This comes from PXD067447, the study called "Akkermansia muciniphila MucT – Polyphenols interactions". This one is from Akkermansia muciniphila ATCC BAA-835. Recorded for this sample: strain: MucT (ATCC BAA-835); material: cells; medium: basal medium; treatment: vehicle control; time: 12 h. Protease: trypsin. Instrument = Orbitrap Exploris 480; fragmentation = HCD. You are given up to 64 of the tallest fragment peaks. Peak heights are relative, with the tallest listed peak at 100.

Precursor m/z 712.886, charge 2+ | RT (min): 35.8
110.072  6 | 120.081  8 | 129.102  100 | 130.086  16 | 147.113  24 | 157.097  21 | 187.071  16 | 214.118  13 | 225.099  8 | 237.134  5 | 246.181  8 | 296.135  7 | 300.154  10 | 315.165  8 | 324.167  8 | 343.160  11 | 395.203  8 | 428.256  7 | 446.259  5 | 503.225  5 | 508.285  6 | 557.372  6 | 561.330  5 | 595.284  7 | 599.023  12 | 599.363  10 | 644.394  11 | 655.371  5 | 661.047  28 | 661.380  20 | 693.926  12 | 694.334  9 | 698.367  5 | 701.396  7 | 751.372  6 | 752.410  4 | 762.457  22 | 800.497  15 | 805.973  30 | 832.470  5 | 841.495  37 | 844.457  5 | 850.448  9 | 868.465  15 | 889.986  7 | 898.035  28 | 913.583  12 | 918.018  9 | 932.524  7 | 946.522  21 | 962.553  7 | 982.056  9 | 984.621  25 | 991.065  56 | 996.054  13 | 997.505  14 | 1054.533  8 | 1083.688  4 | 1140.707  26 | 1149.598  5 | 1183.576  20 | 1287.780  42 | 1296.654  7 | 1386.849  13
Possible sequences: {"KIWEFFQGIEK": 0.90}
Formula: C70H101N15O17
Intensity explained: 25%
Bonds covered: 7 of 10
Source protein: Methylmalonyl-CoA mutase (Amuc_1984, B2UNS9)
Residues: 405-415
Organism: Akkermansia muciniphila
Fragment annotation: y1-H2O 129.10 | y1 147.11 | y9 1183.58 | y1-NH3 130.09 | y7 868.47 | y8 997.51 | y7-H2O 850.45 | imm F 120.08 | y4-H2O 428.26 | y10 1296.65 | y4 446.26 | b9 1149.60
Apparently also in the isolation window: GVGELASHVFGVAISRPTLVK, charge 3, m/z 713.08; its peaks: b2 157.10 | b3 214.12 | y2 246.18 | b4 343.16 | b8 751.37 | y7 800.50 | y8 913.58 | y9 984.62 | b11 1054.53 | y10 1083.69 | y11 1140.71 | y12 1287.78 | y13 1386.85